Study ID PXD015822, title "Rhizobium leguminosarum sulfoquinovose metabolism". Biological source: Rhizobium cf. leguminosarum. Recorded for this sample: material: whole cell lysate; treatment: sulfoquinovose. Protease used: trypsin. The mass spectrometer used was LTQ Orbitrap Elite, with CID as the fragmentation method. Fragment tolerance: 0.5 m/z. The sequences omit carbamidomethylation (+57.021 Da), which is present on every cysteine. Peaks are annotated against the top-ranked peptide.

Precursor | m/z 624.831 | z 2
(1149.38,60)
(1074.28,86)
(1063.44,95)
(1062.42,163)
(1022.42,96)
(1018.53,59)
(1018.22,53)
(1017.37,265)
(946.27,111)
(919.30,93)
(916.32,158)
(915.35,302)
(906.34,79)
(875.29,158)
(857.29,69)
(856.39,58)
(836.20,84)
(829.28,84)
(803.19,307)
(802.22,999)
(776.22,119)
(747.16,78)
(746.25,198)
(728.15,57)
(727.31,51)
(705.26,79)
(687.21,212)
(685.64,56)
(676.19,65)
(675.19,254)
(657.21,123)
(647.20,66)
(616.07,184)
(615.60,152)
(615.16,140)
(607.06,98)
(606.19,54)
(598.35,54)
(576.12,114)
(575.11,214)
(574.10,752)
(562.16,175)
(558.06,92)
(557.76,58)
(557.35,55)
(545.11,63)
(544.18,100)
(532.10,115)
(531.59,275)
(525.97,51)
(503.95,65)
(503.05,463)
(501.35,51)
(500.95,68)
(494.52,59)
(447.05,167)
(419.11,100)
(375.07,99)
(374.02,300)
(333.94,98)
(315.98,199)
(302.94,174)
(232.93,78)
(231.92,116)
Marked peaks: 231.92 (y(2)) | 302.94 (y(3)) | 315.98 (b(3)-H2O) | 333.94 (b(3)) | 374.02 (y(4)) | 375.07 (y(4) isotope) | 419.11 (a(4)) | 447.05 (b(4)) | 503.05 (y(5)) | 503.95 (y(5) isotope) | 531.59 (y(10) 2+) | 544.18 (b(5)-H2O) | 562.16 (b(5)) | 574.10 (y(6)) | 575.11 (y(6) isotope) | 615.60 (parent-H2O 2+) | 647.20 (a(6)) | 657.21 (b(6)-H2O) | 675.19 (b(6)) | 676.19 (b(6) isotope) | 687.21 (y(7)) | 728.15 (b(7)-H2O) | 746.25 (b(7)) | 747.16 (b(7) isotope) | 802.22 (y(8)) | 803.19 (y(8) isotope) | 857.29 (b(8)-H2O) | 875.29 (b(8)) | 915.35 (y(9)) | 916.32 (y(9) isotope) | 946.27 (b(9)) | 1017.37 (b(10)) | 1018.22 (b(10) isotope) | 1062.42 (y(10)) | 1063.44 (y(10) isotope) | 1074.28 (b(11)) | 1149.38 (y(11))
Shortlist: {"VSFIDIAEAAGR": "secure, 99%"}
PTMs: none
Explained intensity: 77%
Backbone bonds with an ion: 11 of 11
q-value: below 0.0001
Neutral mass: 1247.647 Da